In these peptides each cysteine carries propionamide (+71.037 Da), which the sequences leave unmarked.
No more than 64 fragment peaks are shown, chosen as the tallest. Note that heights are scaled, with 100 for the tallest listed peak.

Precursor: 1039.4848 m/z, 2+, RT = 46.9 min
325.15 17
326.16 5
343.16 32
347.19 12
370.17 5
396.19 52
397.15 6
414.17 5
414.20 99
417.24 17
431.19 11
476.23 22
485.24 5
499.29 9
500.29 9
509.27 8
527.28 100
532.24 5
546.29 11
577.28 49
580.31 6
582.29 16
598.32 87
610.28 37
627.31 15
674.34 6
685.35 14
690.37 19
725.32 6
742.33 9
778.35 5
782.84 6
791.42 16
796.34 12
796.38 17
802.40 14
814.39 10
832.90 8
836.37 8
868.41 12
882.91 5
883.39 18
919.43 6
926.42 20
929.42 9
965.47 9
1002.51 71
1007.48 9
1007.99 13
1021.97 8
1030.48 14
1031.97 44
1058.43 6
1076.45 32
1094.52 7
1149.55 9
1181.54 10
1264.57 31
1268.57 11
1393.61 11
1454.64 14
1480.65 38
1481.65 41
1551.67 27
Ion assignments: no ion series assigned
Ranking: unassigned
Precursor neutral mass: 2076.955 Da

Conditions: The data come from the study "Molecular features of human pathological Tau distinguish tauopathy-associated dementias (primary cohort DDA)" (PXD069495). Organism of origin: Homo sapiens. Sample conditions: material: cerebral cortex; clinical group: Alzheimer disease; extract: sarkosyl-insoluble fraction. Protease: trypsin. Source instrument: timsTOF Pro.